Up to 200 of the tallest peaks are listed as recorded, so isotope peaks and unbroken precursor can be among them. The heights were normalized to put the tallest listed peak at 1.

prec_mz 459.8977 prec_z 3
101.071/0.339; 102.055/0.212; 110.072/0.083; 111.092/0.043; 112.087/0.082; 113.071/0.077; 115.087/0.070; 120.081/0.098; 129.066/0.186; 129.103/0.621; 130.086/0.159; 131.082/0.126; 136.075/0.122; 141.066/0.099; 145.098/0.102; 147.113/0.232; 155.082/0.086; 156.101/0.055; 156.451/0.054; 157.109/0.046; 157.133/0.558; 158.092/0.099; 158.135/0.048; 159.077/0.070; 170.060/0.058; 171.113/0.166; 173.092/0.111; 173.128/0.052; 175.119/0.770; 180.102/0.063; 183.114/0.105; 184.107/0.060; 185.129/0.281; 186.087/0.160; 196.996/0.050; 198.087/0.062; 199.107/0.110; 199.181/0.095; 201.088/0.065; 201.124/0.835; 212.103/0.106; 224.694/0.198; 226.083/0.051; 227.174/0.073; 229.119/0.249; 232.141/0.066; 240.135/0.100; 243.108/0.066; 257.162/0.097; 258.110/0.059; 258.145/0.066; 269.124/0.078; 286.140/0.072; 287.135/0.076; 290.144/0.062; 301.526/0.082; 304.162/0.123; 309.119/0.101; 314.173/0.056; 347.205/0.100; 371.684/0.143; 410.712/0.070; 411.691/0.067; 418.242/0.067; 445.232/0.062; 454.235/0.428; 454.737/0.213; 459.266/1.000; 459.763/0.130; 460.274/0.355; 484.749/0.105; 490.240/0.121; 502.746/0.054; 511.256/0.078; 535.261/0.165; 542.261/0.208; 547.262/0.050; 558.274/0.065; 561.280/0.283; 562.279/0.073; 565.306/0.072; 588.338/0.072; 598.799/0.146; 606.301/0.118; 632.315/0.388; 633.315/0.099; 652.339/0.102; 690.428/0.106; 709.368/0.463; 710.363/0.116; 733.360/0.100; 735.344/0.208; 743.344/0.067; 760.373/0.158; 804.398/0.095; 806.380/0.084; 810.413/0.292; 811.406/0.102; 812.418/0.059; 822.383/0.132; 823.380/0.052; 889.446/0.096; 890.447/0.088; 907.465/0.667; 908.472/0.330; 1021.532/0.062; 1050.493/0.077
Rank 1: VEGANPTGSFKDR, probability 99%
PTMs: none; Elemental formula: C58H92N18O21; Protein match: Threonine synthase (thrC, A0ABY6IEM2); Residues: 56-68; Species: Streptomyces peucetius; Precursor neutral mass: 1376.671 Da
Interpreted peaks: 175.119: y1 | 290.144: y2 | 418.242: y3 | 565.306: y4 | 652.339: y5 | 709.368: y6 | 810.413: y7 | 907.465: y8 | 454.235: y8(2+) | 511.256: y9(2+) | 229.119: b2 | 286.140: b3 | 157.109: y1-H2O | 158.092: y1-NH3 | 889.446: y8-H2O | 445.232: y8-H2O(2+) | 502.746: y9-NH3(2+) | 201.124: a2 | 258.145: a3 | 243.108: int. GAN | 258.110: int. EGA | 102.055: immonium E | 112.087: immonium R-NH3 | 120.081: immonium F | 454.737: y8(2+) isotope | 890.447: y8-H2O isotope | 908.472: y8 isotope
Likely interfering peptide: LAEAGMATR (2+, m/z 460.24): 185.129: b2 | 314.173: b3 | 347.205: y3 | 606.301: y6 | 735.344: y7 | 806.380: y8

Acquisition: Taxonomy: Streptomyces peucetius subsp. caesius. Enzymatic digestion was performed using trypsin. Instrument used: Q Exactive HF. Fragmentation used: HCD.